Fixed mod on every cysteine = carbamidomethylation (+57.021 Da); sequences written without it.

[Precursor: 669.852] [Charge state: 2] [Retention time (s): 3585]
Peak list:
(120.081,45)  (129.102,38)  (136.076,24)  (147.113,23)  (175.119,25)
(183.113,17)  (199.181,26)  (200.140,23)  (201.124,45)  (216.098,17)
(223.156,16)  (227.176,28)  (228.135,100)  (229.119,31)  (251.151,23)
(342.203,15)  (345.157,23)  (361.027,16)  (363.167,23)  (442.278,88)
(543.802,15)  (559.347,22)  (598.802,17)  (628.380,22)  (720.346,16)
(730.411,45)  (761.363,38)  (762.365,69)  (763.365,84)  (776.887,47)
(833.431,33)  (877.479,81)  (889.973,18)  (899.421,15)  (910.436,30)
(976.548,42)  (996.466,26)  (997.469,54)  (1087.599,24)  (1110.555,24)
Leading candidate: FSQVFGNPTTLK [85%]
Modifications: none | Cleavages seen: 5 of 11 | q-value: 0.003 | Protein: Transmembrane protein 186 (Tmem186, G3GVN1) | Protein's organism: Cricetulus griseus | Order not shown by the fragments: F1-Q3, G6-N7, P8-L11
Assigned peaks:
877.479 y8
762.365 b7-H2O
120.081 immonium F
730.411 y7
976.548 y9
129.102 y1-H2O
147.113 y1
345.157 b3-H2O
363.167 b3
559.347 y5
543.802 y10-H2O++

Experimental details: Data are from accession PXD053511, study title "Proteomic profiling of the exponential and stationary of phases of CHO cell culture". The material is from Cricetulus griseus. Sample details: strain: CHO-K1GS (non-antibody producing); material: cell pellet; medium: CD FortiCHO with 4 mM L-glutamine; treatment: cycloheximide before harvest; dose: 100 µg/ml for 5 min; time: 96 h (exponential phase). The proteins had been digested by trypsin. Instrument used: Orbitrap Eclipse. Fragmentation used: HCD.